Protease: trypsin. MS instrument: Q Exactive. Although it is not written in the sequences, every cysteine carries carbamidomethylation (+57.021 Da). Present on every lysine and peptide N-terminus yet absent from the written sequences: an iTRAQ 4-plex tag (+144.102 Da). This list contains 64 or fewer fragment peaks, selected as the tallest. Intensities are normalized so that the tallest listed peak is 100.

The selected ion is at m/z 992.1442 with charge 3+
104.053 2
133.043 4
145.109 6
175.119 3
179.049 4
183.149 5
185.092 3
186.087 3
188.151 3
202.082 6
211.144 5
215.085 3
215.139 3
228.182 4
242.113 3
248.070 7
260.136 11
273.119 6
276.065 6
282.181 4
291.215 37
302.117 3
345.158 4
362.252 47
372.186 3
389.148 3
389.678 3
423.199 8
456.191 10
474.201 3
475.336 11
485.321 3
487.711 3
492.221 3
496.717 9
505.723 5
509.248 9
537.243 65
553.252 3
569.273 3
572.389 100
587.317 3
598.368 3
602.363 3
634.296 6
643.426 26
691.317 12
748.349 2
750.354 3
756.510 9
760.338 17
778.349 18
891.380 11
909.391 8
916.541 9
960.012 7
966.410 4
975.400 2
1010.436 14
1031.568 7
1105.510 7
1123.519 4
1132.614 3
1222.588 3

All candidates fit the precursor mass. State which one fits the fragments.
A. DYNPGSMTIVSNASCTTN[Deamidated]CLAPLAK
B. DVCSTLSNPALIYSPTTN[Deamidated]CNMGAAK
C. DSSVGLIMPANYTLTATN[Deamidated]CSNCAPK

Final answer: A, DYNPGSMTIVSNASCTTN[Deamidated]CLAPLAK.

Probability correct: 98%
Marked peaks:
m/z 104.053: Imm-M
m/z 133.043: Imm-C(cam)
m/z 145.109: intact tag
m/z 183.149: int(PL-CO)
m/z 186.087: int(NA)
m/z 202.082: int(SN)
m/z 211.144: int(PL)
m/z 215.139: int(TI)
m/z 242.113: int(PGS)
m/z 248.070: int(SC)
m/z 260.136: b1
m/z 273.119: int(SNA)
m/z 276.065: int(N[Deamidated]C)
m/z 282.181: int(LAP)
m/z 291.215: y1
m/z 345.158: int(CLA)
m/z 362.252: y2
m/z 372.186: int(VSNA)
m/z 389.148: int(N[Deamidated]CL)
m/z 423.199: b2
m/z 474.201: int(PGSMT)
m/z 475.336: y3
m/z 509.248: a3
m/z 537.243: b3
m/z 572.389: y4
m/z 634.296: b4
m/z 643.426: y5
m/z 691.317: b5
m/z 750.354: a6
m/z 756.510: y6
m/z 760.338: b6-H2O
m/z 778.349: b6
m/z 891.380: b7-H2O
m/z 909.391: b7
m/z 916.541: y7
m/z 1010.436: b8
m/z 1031.568: y8
m/z 1105.510: b9-H2O
m/z 1123.519: b9
m/z 1132.614: y9
m/z 1222.588: b10